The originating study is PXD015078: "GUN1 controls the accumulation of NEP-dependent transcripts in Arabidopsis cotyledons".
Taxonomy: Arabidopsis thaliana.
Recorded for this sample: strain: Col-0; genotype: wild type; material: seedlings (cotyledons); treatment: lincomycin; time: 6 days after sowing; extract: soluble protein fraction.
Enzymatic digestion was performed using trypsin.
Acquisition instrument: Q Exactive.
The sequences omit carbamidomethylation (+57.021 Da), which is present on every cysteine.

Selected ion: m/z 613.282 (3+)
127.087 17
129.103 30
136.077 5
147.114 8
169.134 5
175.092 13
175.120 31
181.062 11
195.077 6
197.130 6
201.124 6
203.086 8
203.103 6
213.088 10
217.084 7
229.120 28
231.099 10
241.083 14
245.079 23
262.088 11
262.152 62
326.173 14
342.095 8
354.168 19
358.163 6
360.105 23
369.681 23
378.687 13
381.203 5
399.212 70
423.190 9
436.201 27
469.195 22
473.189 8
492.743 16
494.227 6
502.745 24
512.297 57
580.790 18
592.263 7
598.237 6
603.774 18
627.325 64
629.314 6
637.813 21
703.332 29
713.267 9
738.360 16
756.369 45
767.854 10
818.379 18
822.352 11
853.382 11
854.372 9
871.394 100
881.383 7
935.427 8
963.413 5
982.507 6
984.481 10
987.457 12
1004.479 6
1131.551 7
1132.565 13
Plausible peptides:
1. AMTEMNGVPCSTRPMR (very likely, 90%)
Mods: only the fixed ones | Calculated monoisotopic mass: 1836.8103 Da | Share of listed intensity explained: 17% | Bond coverage: 7 of 15 | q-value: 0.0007 | Residues the ladder does not order: A1-M2, G7-V8, P9-M15
Assignments: 175.092 a2 | 175.120 y1 | 203.086 b2 | 494.227 y8-NH3^2+ | 502.745 y8^2+ | 580.790 y10^2+ | 637.813 y11^2+ | 703.332 y12^2+ | 767.854 y13^2+ | 818.379 y14^2+ | 987.457 y8-NH3 | 1004.479 y8